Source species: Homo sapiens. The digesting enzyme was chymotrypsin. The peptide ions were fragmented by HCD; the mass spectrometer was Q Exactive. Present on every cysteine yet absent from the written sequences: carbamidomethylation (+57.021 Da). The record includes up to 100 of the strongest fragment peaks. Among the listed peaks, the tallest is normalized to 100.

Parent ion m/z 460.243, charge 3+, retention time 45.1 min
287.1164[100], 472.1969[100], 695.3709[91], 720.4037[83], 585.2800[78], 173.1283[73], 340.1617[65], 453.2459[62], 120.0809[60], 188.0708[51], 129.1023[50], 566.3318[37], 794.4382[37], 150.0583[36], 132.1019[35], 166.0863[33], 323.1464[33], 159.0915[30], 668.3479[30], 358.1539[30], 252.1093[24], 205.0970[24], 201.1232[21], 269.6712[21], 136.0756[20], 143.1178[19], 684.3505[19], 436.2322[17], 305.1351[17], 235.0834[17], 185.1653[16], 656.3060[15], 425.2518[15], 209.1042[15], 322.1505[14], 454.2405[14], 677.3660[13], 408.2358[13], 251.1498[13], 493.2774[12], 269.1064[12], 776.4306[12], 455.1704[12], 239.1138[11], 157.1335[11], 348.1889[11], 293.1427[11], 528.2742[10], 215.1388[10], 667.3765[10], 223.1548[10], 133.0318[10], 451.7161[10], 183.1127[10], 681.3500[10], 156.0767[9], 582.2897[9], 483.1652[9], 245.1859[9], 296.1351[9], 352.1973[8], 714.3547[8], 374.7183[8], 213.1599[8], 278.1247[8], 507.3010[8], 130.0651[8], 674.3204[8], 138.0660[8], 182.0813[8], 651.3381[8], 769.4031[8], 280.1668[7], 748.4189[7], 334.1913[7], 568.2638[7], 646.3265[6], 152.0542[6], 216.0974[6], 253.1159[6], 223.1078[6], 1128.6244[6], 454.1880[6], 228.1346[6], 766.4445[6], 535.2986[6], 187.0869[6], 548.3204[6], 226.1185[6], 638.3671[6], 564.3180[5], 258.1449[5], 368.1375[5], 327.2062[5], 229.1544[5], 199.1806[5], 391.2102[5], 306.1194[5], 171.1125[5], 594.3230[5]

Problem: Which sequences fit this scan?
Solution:
#1 TTHILEVINAHM, 99%

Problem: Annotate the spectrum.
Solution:
| m/z | ion |
|---|---|
| 150.0583 | y1 |
| 269.1064 | y2-H2O |
| 287.1164 | y2 |
| 293.1427 | y5(2+) |
| 322.1505 | b3-H2O |
| 323.1464 | int(NAH) |
| 340.1617 | b3 |
| 348.1889 | b6(2+) |
| 352.1973 | int(THI) |
| 358.1539 | y3 |
| 425.2518 | a4 |
| 436.2322 | int(INAH) |
| 453.2459 | b4 |
| 454.1880 | y4-H2O |
| 454.2405 | precursor-H2O(3+) |
| 455.1704 | y4-NH3 |
| 472.1969 | y4 |
| 493.2774 | int(HILE) |
| 548.3204 | b5-H2O |
| 566.3318 | b5 |
| 585.2800 | y5 |
| 667.3765 | a6 |
| 677.3660 | b6-H2O |
| 684.3505 | y6 |
| 695.3709 | b6 |
| 766.4445 | a7 |
| 776.4306 | b7-H2O |
| 794.4382 | b7 |

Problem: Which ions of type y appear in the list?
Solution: y1, y2, y3, y4, y5 and y6.

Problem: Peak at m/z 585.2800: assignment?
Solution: The m/z 585.2800 peak is y5, meaning the last 5 residues (INAHM), charge 1+.